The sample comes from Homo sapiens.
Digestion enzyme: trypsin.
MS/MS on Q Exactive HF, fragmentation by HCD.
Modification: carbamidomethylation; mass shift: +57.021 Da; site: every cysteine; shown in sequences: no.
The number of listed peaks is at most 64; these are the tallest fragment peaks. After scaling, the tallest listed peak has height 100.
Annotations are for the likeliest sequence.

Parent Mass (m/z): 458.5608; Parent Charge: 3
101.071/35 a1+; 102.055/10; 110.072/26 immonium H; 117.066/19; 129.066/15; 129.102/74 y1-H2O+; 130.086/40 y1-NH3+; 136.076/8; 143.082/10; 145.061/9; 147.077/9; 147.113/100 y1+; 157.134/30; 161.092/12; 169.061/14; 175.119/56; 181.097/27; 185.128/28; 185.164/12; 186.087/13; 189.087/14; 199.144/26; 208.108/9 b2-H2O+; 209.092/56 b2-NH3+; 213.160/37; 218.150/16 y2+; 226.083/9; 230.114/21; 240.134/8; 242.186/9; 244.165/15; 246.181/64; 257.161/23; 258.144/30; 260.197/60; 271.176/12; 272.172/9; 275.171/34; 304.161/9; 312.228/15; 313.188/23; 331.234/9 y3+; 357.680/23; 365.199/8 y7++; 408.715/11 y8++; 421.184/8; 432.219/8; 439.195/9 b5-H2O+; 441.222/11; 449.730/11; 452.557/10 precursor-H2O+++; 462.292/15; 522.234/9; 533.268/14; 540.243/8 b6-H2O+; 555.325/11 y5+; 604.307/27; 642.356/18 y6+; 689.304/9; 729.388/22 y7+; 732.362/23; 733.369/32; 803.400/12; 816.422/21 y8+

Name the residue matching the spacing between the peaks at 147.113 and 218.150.
Spacing 71.037 -> alanine (A), residue mass 71.037.

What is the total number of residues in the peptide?
14 residues long.

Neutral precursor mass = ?
1372.661 Da, where the mass equals 3 times (m/z − 1.00728).

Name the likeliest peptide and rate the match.
QPGSSTSSSSHLAK
Match confidence: 99%

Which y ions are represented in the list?
y1, y2, y3, y5, y6, y7 and y8.

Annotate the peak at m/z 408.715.
The peak at m/z 408.715 is assigned to y8++, which represents the last 8 residues (SSSSHLAK), charge 2+.

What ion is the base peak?
m/z 147.113 corresponds to y1+, i.e. the last residue (K), charge 1+.

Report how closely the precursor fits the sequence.
Against the calculated m/z of 458.5600, the error is +1.7 ppm.